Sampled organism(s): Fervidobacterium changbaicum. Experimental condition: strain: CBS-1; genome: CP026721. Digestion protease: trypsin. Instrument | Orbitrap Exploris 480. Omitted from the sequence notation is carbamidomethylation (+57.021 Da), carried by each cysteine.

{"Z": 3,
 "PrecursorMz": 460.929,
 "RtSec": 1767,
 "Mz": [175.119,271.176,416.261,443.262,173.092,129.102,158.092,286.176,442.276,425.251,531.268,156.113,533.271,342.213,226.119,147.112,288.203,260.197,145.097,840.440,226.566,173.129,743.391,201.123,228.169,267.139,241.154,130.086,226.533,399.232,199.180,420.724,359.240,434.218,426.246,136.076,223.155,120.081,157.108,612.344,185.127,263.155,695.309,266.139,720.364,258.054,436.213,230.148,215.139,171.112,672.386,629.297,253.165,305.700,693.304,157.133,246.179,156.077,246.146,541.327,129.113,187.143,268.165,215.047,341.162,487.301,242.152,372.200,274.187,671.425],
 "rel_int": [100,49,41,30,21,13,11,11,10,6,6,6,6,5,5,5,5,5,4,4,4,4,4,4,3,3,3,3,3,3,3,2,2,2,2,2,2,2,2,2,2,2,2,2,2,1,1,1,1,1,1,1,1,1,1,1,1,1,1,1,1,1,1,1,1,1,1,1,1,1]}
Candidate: PTTKLPPEEQLK
Reliability: very likely, 90%
Not ruled out: -
Mods: none
Molecular formula: C62H105N15O20
Share of listed intensity explained: 20%
Protein match: Tyrosine--tRNA ligase (tyrS, A0ABX5QT31)
Species: Fervidobacterium changbaicum
Observed mass: 1379.765 Da
What each peak is: {"147.112": "y1", "260.197": "y2", "743.391": "y6", "372.200": "y6(2+)", "840.440": "y7", "420.724": "y7(2+)", "541.327": "b5", "271.176": "b5(2+)", "129.102": "y1-H2O", "130.086": "y1-NH3", "171.112": "a2"}